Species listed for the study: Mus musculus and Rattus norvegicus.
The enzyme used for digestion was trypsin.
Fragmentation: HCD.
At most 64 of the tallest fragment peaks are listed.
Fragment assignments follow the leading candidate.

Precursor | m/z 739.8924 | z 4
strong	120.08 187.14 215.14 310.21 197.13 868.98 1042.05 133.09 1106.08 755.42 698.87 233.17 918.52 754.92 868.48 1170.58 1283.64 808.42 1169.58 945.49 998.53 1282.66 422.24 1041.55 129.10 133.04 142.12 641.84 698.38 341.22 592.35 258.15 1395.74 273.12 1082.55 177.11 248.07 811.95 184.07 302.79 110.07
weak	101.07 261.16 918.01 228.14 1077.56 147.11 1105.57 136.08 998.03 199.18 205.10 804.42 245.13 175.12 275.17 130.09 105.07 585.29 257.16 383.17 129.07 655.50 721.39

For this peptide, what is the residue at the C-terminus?
That is lysine (K).

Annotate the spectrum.
y1 = 147.11; y2 = 275.17; y3 = 422.24; y5 = 592.35; y6 = 721.39; y7 = 808.42; y8 = 945.49; y9 = 1082.55; y10 = 1169.58; y10(2+) = 585.29; y11 = 1282.66; y11(2+) = 641.84; y12 = 1395.74; y12(2+) = 698.38; y13(2+) = 754.92; y15(2+) = 868.48; y16(2+) = 918.01; y17(2+) = 998.03; y18(2+) = 1041.55; y20(2+) = 1105.57; b2 = 215.14; b9 = 804.42; y1-H2O = 129.10; y1-NH3 = 130.09; y2-H2O = 257.16; y2-NH3 = 258.15; b2-H2O = 197.13; b3-H2O = 310.21; a2 = 187.14; internal GA = 129.07; internal FG = 205.10; internal NL = 228.14; internal IF-CO = 233.17; internal SC(+57.02) = 248.07; internal IF = 261.16; internal GSGA = 273.12; internal NLL = 341.22; imm(Q) = 101.07; imm(H) = 110.07; imm(F) = 120.08; imm(C(cam)) = 133.04; y12(2+)+i = 698.87; y13(2+)+i = 755.42; y15(2+)+i = 868.98; y16(2+)+i = 918.52; y17(2+)+i = 998.53; y18(2+)+i = 1042.05; y10+i = 1170.58

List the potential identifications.
ITIFGSGAGASC(+57.02)VNLLILSHHSEGLFQK
Assignment confidence: 99%